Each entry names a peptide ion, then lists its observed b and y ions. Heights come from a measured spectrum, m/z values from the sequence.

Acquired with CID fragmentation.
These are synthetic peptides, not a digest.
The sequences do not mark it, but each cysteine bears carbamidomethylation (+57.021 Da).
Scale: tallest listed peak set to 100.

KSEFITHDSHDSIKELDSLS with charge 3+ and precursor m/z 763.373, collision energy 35
1080.51 100 (y19^2);
665.83 63 (y12^2);
1092.03 62 (b19^2);
649.29 61 (b11^2);
991.53 55 (y9);
991.98 55 (b17^2);
749.35 54 (b13^2);
958.46 49 (b8);
1035.49 47 (b18^2);
934.46 46 (b16^2);
723.34 35 (y13^2);
692.81 34 (b12^2);
813.40 31 (b14^2);
1036.99 30 (y18^2);
972.47 24 (y17^2);
706.38 22 (b6);
877.92 21 (b15^2);
842.39 17 (y15^2);
591.78 16 (b10^2);
791.41 16 (y7);
791.87 16 (y14^2);
605.33 15 (b5);
622.31 15 (y11^2);
904.50 13 (y8);
843.44 12 (b7);
1106.56 10 (y10);
663.32 10 (y6);
1045.49 9 (b9);
479.74 9 (b8^2);
898.94 8 (y16^2);
523.25 8 (b9^2);
534.28 5 (y5);
1243.62 4 (y11);
422.22 4 (b7^2);
492.25 4 (b4);
421.19 3 (y4);
1330.65 3 (y12);
345.18 3 (b3);
496.27 2 (y9^2);
1497.70 2 (b13);
1297.58 2 (b11);
306.17 2 (y3);
1182.55 1 (b10);
219.13 1 (y2);
1384.61 1 (b12);
216.13 1 (b2);
396.21 1 (y7^2);
303.17 1 (b5^2);
1445.68 1 (y13);
1582.73 1 (y14)

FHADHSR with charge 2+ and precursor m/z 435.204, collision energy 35
585.27 100 (y5);
285.13 73 (b2);
361.67 63 (y6^2);
399.21 28 (y3);
175.12 24 (y1);
514.24 18 (y4);
356.17 16 (b3);
471.20 14 (b4);
608.26 6 (b5);
722.33 5 (y6);
262.15 5 (y2);
348.15 4 (b6^2);
304.63 3 (b5^2);
695.29 3 (b6);
293.14 2 (y5^2);
236.10 1 (b4^2)

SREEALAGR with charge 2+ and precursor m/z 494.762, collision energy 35
745.38 100 (y7);
487.30 96 (y5);
616.34 53 (y6);
814.41 52 (b8);
757.38 50 (b7);
686.35 49 (b6);
416.26 37 (y4);
502.23 33 (b4);
175.12 28 (y1);
303.18 23 (y3);
373.18 22 (b3);
373.20 22 (y7^2);
573.26 20 (b5);
244.14 20 (b2);
244.15 20 (y5^2);
451.25 18 (y8^2);
232.14 14 (y2);
407.71 6 (b8^2);
379.20 5 (b7^2);
343.68 5 (b6^2);
287.14 3 (b5^2);
901.48 1 (y8)

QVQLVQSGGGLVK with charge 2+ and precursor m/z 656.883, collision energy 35
745.42 100 (y8);
844.49 49 (y9);
617.36 41 (y7);
1085.63 32 (y11);
957.57 24 (y10);
530.33 18 (y6);
568.35 17 (b5);
1166.65 12 (b12);
543.32 12 (y11^2);
469.28 9 (b4);
696.40 8 (b6);
356.19 6 (b3);
228.13 6 (b2);
473.31 6 (y5);
1067.58 6 (b11);
783.44 5 (b7);
246.18 4 (y2);
416.29 4 (y4);
359.27 2 (y3);
954.50 2 (b10);
840.46 2 (b8);
897.48 1 (b9);
479.29 1 (y10^2);
373.21 1 (y8^2);
1184.70 1 (y12)

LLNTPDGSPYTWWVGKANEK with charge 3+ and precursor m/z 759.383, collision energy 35
917.94 100 (y16^2);
968.47 14 (y17^2);
442.27 8 (b4);
811.90 5 (y14^2);
646.35 4 (y6);
739.88 3 (y12^2);
869.42 3 (y15^2);
341.22 2 (b3);
227.18 2 (b2);
745.42 2 (y7);
1082.03 2 (y19^2);
943.98 1 (b17^2);
931.50 1 (y8);
1001.00 1 (b18^2);
1065.52 1 (b19^2);
559.29 1 (y9^2);
711.37 1 (b7);
461.24 1 (y4);
589.33 1 (y5);
654.35 1 (b6);
466.25 1 (y8^2);
783.39 1 (y13^2);
609.82 1 (y10^2);
390.20 1 (y3);
691.35 1 (y11^2);
539.32 1 (b5);
798.40 1 (b8);
1058.52 1 (b10);
373.21 1 (y7^2);
1345.64 1 (b12);
276.16 1 (y2);
1117.58 1 (y9);
1159.56 1 (b11);
1218.63 1 (y10);
895.45 1 (b9);
1381.69 1 (y11);
295.17 1 (y5^2);
1622.80 1 (y14);
1478.74 1 (y12);
1531.72 1 (b13);
1687.81 1 (b15);
231.12 1 (y4^2)

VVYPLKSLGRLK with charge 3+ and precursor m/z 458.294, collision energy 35
587.87 100 (y10^2);
506.34 16 (y9^2);
637.40 11 (y11^2);
199.14 6 (b2);
362.21 1 (b3);
473.32 1 (y4);
673.44 1 (y6);
337.22 1 (y6^2);
401.27 1 (y7^2);
586.40 1 (y5);
613.88 1 (b11^2);
787.47 1 (b7);
572.34 1 (b5);
801.53 1 (y7);
260.20 1 (y2);
147.11 1 (y1);
914.61 1 (y8);
293.71 1 (y5^2);
394.24 1 (b7^2);
700.44 1 (b6);
557.34 1 (b10^2);
350.72 1 (b6^2);
237.16 1 (y4^2);
416.30 1 (y3);
450.78 1 (b8^2);
900.56 1 (b8);
1011.67 1 (y9);
479.29 1 (b9^2)